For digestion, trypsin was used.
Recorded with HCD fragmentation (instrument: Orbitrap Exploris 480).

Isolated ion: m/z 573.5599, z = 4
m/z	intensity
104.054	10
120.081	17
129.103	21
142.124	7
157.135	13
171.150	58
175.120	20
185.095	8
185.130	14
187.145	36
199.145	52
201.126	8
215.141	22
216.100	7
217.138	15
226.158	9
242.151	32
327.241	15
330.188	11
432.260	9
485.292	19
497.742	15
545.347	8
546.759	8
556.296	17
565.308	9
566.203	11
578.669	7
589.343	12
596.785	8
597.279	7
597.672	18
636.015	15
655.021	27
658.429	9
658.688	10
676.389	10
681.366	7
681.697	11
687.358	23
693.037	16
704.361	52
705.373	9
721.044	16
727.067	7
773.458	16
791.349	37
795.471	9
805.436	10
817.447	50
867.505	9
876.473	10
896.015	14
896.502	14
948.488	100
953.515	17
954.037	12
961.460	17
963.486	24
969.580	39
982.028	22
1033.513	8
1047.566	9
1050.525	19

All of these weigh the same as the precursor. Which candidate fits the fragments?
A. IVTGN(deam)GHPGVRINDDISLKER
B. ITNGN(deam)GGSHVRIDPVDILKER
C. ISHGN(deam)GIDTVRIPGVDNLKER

B: ITNGN(deam)GGSHVRIDPVDILKER.

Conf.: good, 90%
Peak labels: y1 +R = 175.120, y3 +KE = 432.260, y4 +L = 545.347, y5 +I = 658.429, y6 +D = 773.458, y8 +PV = 969.580, y8++ = 485.292, y13++ = 795.471, y15+++ +GS = 578.669, y16+++ +G = 597.672, y17++ +N(deam) = 953.515, y17+++ = 636.015, y18++ +G = 982.028, y18+++ = 655.021, y19+++ +N = 693.037, b2 +IT = 215.141, a2 = 187.145